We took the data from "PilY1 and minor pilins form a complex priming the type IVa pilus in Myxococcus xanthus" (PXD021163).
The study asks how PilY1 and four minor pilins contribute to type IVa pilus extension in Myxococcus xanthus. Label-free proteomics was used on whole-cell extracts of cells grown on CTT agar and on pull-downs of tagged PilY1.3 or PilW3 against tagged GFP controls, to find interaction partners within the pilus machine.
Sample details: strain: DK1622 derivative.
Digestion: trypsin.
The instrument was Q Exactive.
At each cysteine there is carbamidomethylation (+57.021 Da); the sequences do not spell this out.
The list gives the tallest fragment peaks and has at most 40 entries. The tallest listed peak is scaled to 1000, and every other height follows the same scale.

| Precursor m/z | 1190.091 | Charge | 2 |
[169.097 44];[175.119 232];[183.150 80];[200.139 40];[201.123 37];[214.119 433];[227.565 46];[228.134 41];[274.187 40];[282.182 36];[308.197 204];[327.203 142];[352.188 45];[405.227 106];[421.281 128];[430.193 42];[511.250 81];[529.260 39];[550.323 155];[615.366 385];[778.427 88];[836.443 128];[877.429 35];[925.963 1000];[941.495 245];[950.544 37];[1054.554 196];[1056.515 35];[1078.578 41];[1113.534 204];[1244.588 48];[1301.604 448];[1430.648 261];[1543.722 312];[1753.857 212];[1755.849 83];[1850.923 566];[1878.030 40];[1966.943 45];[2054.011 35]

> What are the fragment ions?
- y16++, 925.963
- y16, 1850.923
- y11, 1301.604
- b2, 214.119
- y5, 615.366
- y13, 1543.722
- y12, 1430.648
- y7, 941.495
- y1, 175.119
- y15, 1753.857
- y9, 1113.534
- internal PPI, 308.197
- internal PPILE, 550.323
- b3, 327.203
- b8, 836.443
- internal PPIL, 421.281
- y3, 405.227
- y6, 778.427
- b5-H2O, 511.250
- y10, 1244.588
- internal NLSD, 430.193
- internal NL, 228.134
- b10, 1078.578
- internal NL-CO, 200.139
- y2, 274.187
- b5, 529.260
- internal LS, 201.123
- y15++, 877.429
- y8, 1056.515

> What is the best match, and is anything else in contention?
VNLSDPPILEGMGDYYPIMVR (99%)

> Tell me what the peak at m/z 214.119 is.
The signal at m/z 214.119 is annotated b2: the first 2 residues (VN), charge 1+.

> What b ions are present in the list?
b2, b3, b5, b8 and b10.

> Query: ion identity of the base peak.
Assignment for m/z 925.963: y16++, i.e. the last 16 residues (PPILEGMGDYYPIMVR), charge 2+.